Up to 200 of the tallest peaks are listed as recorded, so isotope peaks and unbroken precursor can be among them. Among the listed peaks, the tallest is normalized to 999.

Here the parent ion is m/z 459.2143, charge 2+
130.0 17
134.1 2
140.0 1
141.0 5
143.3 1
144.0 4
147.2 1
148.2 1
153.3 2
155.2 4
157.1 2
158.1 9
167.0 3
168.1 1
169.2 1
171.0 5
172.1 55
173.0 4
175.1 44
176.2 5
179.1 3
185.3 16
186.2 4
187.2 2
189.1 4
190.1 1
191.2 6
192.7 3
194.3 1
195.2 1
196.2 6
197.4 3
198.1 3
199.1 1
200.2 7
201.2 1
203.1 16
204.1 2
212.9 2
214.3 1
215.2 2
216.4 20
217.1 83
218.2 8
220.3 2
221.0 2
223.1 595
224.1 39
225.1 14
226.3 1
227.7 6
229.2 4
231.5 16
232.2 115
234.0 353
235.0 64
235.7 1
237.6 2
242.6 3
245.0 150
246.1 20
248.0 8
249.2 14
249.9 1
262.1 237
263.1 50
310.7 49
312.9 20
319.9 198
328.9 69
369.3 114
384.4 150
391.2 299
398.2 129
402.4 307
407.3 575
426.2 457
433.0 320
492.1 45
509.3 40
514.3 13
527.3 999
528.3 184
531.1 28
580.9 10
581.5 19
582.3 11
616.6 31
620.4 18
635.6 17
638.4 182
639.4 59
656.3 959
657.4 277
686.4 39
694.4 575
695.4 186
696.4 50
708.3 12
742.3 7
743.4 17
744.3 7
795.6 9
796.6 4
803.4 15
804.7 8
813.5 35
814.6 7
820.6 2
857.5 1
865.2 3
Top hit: NFETGHGR
Probability correct: 99%
Competing matches: none
PTMs: none
Theoretical neutral mass: 916.4151 Da
Error: -1.2 ppm
Bond coverage: 7 of 7
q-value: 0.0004
Species: Bacillus subtilis
Observed mass: 916.414 Da
Labelled peaks: 175.1 -> y1+ | 232.2 -> y2+ | 234.0 -> a2+ | 245.0 -> b2-NH3+ | 262.1 -> b2+ | 319.9 -> y6-H2O++ | 328.9 -> y6++ | 369.3 -> y3+ | 391.2 -> b3+ | 402.4 -> y7++ | 426.2 -> y4+ | 509.3 -> y5-H2O+ | 527.3 -> y5+ | 528.3 -> y5+ iso1 | 638.4 -> y6-H2O+ | 656.3 -> y6+ | 657.4 -> y6+ iso1 | 686.4 -> b6+

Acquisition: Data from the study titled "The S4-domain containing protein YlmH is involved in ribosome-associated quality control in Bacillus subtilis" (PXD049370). Sample origin: Bacillus subtilis subsp. subtilis str. 168. The study looks for new ribosome rescue factors in Bacillus subtilis and identifies YlmH as a ribosome-associated quality control factor. Proteomics of anti-FLAG pull-downs (YlmH-FLAG, other tagged proteins and an untagged control) confirmed that YlmH co-purifies with 50S ribosomal subunit proteins. Enzymatic digestion was performed using trypsin. Analysis was carried out on Q Exactive Plus. The fragment scans are low resolution (about ±0.5 m/z).